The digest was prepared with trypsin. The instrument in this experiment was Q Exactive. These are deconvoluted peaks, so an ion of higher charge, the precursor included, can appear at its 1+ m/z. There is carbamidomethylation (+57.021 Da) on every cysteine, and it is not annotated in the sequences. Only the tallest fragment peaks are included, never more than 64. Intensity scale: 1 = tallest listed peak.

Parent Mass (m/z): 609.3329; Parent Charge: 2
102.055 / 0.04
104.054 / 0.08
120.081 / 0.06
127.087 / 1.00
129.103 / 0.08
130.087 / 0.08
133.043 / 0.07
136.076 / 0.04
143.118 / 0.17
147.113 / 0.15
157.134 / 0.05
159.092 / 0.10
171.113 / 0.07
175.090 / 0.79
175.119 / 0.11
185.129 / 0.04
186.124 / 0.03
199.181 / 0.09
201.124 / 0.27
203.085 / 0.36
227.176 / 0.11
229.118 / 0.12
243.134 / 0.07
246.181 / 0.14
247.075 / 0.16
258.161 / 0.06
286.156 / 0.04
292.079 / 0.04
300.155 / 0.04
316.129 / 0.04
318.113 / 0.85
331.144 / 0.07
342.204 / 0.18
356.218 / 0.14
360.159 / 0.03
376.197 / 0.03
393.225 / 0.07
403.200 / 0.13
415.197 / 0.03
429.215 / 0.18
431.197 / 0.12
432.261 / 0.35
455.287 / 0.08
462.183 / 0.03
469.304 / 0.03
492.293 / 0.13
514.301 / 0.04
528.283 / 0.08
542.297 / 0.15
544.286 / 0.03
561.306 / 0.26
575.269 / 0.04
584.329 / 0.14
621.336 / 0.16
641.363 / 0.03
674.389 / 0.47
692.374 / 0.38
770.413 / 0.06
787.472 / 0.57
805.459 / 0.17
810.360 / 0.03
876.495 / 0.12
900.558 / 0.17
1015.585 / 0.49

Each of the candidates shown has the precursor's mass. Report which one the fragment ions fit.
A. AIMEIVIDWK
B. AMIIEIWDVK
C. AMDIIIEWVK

C, which is AMDIIIEWVK.

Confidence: 99%
Peaks accounted for: b3 = 318.11; a2 = 175.09; y6 = 787.47; y8 = 1015.59; y5 = 674.39; b2 = 203.09; y3 = 432.26; internal DI-CO = 201.12; y4 = 561.31; internal IEW = 429.22; internal DII = 342.20; y7 = 900.56; internal MD = 247.08; y1 = 147.11; internal IIEW = 542.30; internal IIE = 356.22; y2 = 246.18; a4 = 403.20; internal DI = 229.12; b4 = 431.20; internal II = 227.18; immonium W = 159.09; internal II-CO = 199.18; internal DIII = 455.29; y1-NH3 = 130.09; y1-H2O = 129.10; internal IEWV = 528.28; immonium M = 104.05; internal IE = 243.13; internal WV-CO = 258.16; internal EW = 316.13; internal WV = 286.16; immonium E = 102.06; internal MDI = 360.16; b5 = 544.29; internal IIIE = 469.30; internal EWV = 415.20